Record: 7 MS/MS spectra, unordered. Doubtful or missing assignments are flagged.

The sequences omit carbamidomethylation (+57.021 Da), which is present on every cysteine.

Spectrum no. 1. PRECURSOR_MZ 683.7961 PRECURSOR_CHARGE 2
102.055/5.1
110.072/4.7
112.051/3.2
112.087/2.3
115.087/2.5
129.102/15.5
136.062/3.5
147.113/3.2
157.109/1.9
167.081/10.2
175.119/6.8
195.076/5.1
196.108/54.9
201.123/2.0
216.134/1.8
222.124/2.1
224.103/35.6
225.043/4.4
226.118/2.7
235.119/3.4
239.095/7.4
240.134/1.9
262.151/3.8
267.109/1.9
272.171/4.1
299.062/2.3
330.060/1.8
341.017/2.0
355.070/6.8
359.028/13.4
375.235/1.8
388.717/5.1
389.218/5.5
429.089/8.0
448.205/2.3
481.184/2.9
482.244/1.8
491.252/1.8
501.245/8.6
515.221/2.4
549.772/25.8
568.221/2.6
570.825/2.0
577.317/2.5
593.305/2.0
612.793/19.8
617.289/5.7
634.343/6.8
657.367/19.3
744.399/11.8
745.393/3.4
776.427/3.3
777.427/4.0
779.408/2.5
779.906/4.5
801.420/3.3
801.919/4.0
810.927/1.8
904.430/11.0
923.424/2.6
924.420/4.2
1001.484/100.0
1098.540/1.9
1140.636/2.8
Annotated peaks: y1 +R = 175.119 | y2 +S = 262.151 | y3 +L = 375.235 | y6 +PAN = 657.367 | y7 +S = 744.399 | y8 +C = 904.430 | y9 +P = 1001.484 | y9++ = 501.245 | y10 +P = 1098.540 | y10++ = 549.772 | y1-H2O = 157.109 | imm(R-NH3) = 112.087 | y7 13C = 745.393
First choice: TS(ph)PPCSPANLSR - high, 85%; alternatively T(ph)SPPCSPANLSR - very low, 15%
Positional isomers that this scan does not fully resolve.
Mods: phosphorylation on S2

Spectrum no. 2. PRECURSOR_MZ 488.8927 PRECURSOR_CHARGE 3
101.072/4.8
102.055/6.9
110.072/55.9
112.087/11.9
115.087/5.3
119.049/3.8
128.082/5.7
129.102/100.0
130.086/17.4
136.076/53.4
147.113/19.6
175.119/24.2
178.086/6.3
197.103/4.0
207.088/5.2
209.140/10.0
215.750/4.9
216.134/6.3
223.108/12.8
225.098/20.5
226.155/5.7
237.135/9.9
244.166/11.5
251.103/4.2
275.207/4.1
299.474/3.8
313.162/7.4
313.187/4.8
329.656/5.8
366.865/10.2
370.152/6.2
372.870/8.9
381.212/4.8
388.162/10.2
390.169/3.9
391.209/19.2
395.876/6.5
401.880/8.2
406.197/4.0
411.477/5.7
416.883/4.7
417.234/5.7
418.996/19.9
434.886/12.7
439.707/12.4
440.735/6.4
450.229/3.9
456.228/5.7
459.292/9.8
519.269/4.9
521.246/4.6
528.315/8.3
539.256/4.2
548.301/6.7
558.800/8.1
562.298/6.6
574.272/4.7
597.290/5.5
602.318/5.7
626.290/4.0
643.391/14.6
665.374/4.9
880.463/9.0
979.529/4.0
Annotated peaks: y1 +K = 147.113 | y2 +K = 275.207 | y4 +PS = 459.292 | y5 +S(ph) = 626.290 | y9++ = 539.256 | b2 +YS = 251.103 | b3 +H = 388.162 | y1-H2O = 129.102 | y1-NH3 = 130.086 | y5-H3PO4 = 528.315 | y6-H3PO4 = 665.374 | y8-H3PO4 = 880.463 | y8-H3PO4++ = 440.735 | y9-H3PO4 = 979.529 | y10-H3PO4++ = 558.800 | y11-H3PO4++ = 602.318 | b3-H2O = 370.152 | a2 = 223.108 | prec-H3PO4+++ = 456.228 | internal-PSK = 313.187 | imm(Q) = 101.072 | imm(H) = 110.072 | imm(Y) = 136.076
First choice: YSHVSQHS(ph)PSKK - high, 95%
Mods: phosphorylation on S8

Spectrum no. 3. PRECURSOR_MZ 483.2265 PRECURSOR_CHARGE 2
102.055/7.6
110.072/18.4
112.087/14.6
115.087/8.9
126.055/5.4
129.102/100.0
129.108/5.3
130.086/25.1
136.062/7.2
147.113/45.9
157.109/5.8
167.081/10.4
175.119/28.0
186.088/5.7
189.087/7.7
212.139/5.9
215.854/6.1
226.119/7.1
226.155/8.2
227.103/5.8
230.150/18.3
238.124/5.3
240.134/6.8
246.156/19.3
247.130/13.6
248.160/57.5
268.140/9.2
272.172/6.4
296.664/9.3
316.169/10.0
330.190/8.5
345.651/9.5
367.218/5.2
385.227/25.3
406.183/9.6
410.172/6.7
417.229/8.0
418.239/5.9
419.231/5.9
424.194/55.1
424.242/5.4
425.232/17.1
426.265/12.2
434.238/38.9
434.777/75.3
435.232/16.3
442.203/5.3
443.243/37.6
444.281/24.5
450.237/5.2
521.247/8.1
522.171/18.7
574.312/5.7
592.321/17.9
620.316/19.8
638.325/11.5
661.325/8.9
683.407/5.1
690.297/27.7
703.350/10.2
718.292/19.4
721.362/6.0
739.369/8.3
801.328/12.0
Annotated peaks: -
First choice: unknown

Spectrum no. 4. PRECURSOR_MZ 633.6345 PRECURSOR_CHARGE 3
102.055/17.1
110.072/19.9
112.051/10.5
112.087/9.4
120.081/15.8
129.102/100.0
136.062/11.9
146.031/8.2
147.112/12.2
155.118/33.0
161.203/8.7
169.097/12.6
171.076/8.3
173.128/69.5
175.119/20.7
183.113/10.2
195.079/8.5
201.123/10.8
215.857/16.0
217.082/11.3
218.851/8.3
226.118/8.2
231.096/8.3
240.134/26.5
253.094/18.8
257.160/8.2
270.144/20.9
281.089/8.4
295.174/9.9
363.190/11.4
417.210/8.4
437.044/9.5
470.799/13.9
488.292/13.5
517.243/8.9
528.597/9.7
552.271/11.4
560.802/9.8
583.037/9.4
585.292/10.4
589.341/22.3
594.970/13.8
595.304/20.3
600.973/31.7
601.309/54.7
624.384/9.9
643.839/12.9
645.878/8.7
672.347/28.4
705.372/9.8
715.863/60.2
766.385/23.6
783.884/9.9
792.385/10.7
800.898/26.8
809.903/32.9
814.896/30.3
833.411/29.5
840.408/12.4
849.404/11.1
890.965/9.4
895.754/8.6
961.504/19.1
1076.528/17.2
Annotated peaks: y1 +K = 147.112 | y4 +GRQ = 488.292 | y5 +T = 589.341 | y5++ = 295.174 | y7 +ED = 833.411 | y7++ = 417.210 | y8 +K = 961.504 | y9 +D = 1076.528 | y10++ +L = 595.304 | y11++ +P = 643.839 | y12++ +G = 672.347 | y13++ +S = 715.863 | y14++ +T = 766.385 | y15++ +S = 809.903 | b2 +S(ph)I = 281.089 | y1-H2O = 129.102 | y2-H2O = 257.160 | y15-H2O++ = 800.898 | b2-H3PO4 = 183.113 | b3-H3PO4 = 270.144 | b9-H3PO4 = 840.408 | a2 = 253.094 | prec-H3PO4+++ = 600.973 | imm(E) = 102.055 | imm(R-NH3) = 112.087 | prec-H3PO4+++ 13C = 601.309
First choice: S(ph)ISTSGPLDKEDTGRQK - low, 60%; alternatively SIS(ph)TSGPLDKEDTGRQK - low, 40%
Positional isomers that this scan does not fully resolve.

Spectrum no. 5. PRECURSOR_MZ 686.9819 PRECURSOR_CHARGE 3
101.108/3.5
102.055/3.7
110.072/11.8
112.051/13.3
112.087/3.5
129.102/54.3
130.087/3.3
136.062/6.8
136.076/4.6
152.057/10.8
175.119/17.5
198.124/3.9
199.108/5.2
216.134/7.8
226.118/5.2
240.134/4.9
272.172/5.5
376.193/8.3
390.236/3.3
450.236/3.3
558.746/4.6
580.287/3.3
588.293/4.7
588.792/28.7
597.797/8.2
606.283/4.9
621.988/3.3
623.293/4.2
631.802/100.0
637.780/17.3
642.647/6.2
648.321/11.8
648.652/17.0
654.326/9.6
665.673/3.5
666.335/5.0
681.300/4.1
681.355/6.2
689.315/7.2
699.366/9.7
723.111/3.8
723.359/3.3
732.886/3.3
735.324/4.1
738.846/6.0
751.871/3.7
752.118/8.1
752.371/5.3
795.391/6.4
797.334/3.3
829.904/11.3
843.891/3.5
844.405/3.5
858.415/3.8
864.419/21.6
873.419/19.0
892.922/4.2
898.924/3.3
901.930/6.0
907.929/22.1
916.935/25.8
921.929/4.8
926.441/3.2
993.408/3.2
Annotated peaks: y1 +R = 175.119 | y4 +GGS = 376.193 | y6 +TE = 606.283 | y7 +E = 735.324 | y9 +EE = 993.408 | y11++ +IR = 631.802 | y12++ +D = 689.315 | y13++ +V = 738.846 | y14++ +L = 795.391 | b2 +KS = 216.134 | b7 = 797.334 | y11-NH3++ = 623.293 | y15-H3PO4++ = 829.904 | y16-H3PO4++ = 873.419 | y17-H3PO4++ = 916.935 | b2-H2O = 198.124 | b2-NH3 = 199.108 | b7-H3PO4 = 699.366 | a1 = 101.108 | prec-H3PO4+++ = 654.326 | prec-NH3+++ = 681.300 | imm(E) = 102.055 | imm(R-NH3) = 112.087
First choice: KSSS(ph)LVDIREEETEGGSR - moderate, 80%; alternatively KSS(ph)SLVDIREEETEGGSR - very low, 15%
Positional isomers that this scan does not fully resolve.

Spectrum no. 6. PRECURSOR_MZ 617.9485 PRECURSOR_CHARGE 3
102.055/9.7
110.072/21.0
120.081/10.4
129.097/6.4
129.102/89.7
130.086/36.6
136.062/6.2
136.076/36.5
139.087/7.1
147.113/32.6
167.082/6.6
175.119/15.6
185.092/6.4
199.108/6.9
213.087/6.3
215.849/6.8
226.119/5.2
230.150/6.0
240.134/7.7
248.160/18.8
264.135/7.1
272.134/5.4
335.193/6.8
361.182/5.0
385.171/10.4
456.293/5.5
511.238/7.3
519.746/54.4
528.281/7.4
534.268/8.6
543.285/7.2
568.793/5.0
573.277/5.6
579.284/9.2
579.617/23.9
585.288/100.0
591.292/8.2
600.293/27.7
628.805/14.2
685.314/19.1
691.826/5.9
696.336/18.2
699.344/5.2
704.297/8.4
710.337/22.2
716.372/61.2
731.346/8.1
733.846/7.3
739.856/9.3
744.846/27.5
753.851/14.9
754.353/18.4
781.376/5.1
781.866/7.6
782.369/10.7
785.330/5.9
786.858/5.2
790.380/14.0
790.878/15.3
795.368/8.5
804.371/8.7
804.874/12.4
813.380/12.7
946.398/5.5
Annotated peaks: y1 +K = 147.113 | y2 +T = 248.160 | y3 +S = 335.193 | y7 = 785.330 | y9++ +PR = 519.746 | b2 +RD = 272.134 | b4 +VY = 534.268 | y1-H2O = 129.102 | y1-NH3 = 130.086 | y2-H2O = 230.150 | y9-NH3++ = 511.238 | b6-H3PO4 = 716.372 | b10-H3PO4++ = 600.293 | b11-H3PO4++ = 628.805 | b12-H3PO4++ = 710.337 | b13-H3PO4++ = 753.851 | b14-H3PO4++ = 804.371 | prec-H3PO4+++ = 585.288 | internal-PRDDGY = 704.297 | imm(Y) = 136.076 | b13-H3PO4++ 13C = 754.353 | b14-H3PO4++ 13C = 804.874
First choice: RDVYLS(ph)PRDDGYSTK - very high, 99%
Mods: phosphorylation on S6

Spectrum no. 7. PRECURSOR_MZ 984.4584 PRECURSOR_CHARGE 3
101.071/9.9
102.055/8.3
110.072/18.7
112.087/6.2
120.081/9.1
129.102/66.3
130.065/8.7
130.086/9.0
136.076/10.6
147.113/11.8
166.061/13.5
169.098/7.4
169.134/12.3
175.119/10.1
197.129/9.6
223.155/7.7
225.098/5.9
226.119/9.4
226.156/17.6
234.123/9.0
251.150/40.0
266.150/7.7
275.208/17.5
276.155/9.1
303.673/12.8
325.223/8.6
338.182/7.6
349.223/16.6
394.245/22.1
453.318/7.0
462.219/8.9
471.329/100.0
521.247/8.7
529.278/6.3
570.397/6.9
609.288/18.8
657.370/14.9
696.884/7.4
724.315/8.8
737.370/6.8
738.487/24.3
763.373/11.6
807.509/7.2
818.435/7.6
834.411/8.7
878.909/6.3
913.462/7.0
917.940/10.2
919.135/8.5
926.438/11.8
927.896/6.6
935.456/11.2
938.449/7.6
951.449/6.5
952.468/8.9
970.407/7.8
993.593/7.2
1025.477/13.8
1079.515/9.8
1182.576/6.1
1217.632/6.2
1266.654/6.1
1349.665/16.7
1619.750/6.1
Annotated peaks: y1 +K = 147.113 | y2 +K = 275.208 | y4 +PV = 471.329 | y5 +V = 570.397 | y7 +PA = 738.487 | b2 +KP = 226.156 | b4 +PA = 394.245 | y1-H2O = 129.102 | y1-NH3 = 130.086 | y4-H2O = 453.318 | y8-H3PO4 = 807.509 | y9-H3PO4 = 993.593 | y13-H3PO4++ = 696.884 | b7-H3PO4 = 657.370 | internal-PPA = 266.150 | internal-PVK = 325.223 | imm(Q) = 101.071
First choice: KPPAPPS(ph)PVQSQS(ph)PSTNWS(ph)PAVPVKK - moderate, 65%; alternatively KPPAPPS(ph)PVQS(ph)QSPSTNWS(ph)PAVPVKK - very low, 15%; alternatively KPPAPPS(ph)PVQSQSPS(ph)TNWS(ph)PAVPVKK - very low, 5%
Positional isomers that this scan does not fully resolve.

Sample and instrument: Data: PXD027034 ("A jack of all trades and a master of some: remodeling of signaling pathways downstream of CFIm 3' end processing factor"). The sample under study is from Homo sapiens. MS instrument: Q Exactive HF.